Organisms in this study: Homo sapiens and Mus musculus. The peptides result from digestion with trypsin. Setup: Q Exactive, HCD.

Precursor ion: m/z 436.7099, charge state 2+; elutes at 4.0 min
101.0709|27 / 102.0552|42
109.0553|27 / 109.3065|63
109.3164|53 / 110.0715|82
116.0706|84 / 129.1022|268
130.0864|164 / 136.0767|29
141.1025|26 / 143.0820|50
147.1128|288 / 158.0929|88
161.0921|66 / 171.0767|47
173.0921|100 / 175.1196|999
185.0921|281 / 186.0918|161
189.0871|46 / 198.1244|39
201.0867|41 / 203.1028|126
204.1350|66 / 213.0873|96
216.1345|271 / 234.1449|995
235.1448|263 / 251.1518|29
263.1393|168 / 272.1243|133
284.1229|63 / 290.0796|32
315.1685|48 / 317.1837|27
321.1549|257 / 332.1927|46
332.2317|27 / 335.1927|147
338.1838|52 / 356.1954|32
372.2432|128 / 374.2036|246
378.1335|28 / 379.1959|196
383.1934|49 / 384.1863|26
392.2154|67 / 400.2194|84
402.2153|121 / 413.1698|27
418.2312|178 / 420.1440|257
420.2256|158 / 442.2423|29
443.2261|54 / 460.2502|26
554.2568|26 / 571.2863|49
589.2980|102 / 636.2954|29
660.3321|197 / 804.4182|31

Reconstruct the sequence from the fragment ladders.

With a charge of 2+, the precursor at m/z 436.7099 amounts to 871.405 Da as a neutral molecule.

In the y series, reading runs from the C-terminus and begins at water plus a proton (19.018):
y1 147.1128: +128.0950 = K
y2 204.1350: +57.0222 = G
y3 332.1927: +128.0577 = Q
y4 460.2502: +128.0575 = Q
y5 589.2980: +129.0478 = E
y6 660.3321: +71.0341 = A
Intact peptide (MH+) less the final y ion: 212.08 = a gap (could be D + P, in either order)

Stepping through the b ions from the N-terminus, beginning from a proton (1.007):
b2 213.0873: +212.0800 = a gap (could be D + P, in either order)
b3 284.1229: +71.0356 = A
b4 413.1698: +129.0469 = E

That gives [212.0800]AEQQGK; these steps do not settle the rest.

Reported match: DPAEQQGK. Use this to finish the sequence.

- DP: calculated 212.080, observed 212.0800
Its calculated mass is 871.404 Da, and the precursor gives 871.405.

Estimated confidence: high
Fragment assignments:
147.1128	y(1)+
204.1350	y(2)+
332.1927	y(3)+
460.2502	y(4)+
589.2980	y(5)+
660.3321	y(6)+
379.1959	y(7)++
213.0873	b(2)+
284.1229	b(3)+
413.1698	b(4)+
129.1022	y(1)-H2O+
130.0864	y(1)-NH3+
315.1685	y(3)-NH3+
442.2423	y(4)-H2O+
443.2261	y(4)-NH3+
571.2863	y(5)-H2O+
185.0921	a(2)+
554.2568	int PAEQQ
101.0709	Imm-Q
102.0552	Imm-E